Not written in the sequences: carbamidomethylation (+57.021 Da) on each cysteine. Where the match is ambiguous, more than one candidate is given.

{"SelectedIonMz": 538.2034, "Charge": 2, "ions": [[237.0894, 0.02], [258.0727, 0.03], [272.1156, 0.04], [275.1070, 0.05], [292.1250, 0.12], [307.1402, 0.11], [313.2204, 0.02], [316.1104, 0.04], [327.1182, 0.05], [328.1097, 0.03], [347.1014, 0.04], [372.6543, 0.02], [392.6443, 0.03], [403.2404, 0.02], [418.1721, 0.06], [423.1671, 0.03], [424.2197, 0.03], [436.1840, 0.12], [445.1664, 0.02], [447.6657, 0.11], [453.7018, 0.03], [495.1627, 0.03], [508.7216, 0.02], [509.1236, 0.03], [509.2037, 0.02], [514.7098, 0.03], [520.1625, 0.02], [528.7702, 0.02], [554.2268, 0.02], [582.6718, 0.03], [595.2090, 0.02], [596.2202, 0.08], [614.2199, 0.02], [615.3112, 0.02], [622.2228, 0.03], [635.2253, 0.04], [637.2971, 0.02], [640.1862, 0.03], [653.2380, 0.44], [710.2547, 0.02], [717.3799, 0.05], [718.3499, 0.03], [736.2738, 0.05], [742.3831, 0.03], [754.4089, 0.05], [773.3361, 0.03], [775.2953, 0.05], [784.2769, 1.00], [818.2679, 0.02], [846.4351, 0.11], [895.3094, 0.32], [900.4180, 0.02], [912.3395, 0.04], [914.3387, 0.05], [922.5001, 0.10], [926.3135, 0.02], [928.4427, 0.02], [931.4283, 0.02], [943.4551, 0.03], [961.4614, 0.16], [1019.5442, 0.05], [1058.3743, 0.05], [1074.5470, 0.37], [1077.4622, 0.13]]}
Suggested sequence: YQMGCECK
Reliability: 99%
Alternatives: none in contention
Intensity explained: 56%; Cleavages seen: 6 of 7; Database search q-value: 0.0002; From protein: Metalloproteinase inhibitor 2 (TIMP2, P16035); Residues: 148-155; Taxon: Homo sapiens; Measured neutral mass: 1074.392 Da; Order taken from the database: C7-K8
Fragment annotation: [(307.1402, "y2 +CK"), (436.1840, "y3 +E"), (596.2202, "y4 +C"), (653.2380, "y5 +G"), (327.1182, "y5²⁺"), (784.2769, "y6 +M"), (392.6443, "y6²⁺"), (912.3395, "y7 +Q"), (292.1250, "b2 +YQ"), (423.1671, "b3 +M"), (418.1721, "y3-H2O"), (635.2253, "y5-H2O"), (895.3094, "y7-NH3"), (447.6657, "y7-H2O²⁺"), (275.1070, "b2-NH3"), (622.2228, "b5-H2O"), (347.1014, "internal GCE")]

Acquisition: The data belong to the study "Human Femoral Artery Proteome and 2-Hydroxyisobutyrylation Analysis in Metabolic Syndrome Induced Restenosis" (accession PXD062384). Source organism: Homo sapiens. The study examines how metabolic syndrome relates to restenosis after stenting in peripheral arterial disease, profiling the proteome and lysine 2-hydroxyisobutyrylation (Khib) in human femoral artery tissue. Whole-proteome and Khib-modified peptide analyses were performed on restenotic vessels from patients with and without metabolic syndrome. enzyme=trypsin. Measured on timsTOF Pro. The peak lists were processed by MaxQuant, which moves fragments of known charge to their 1+ m/z.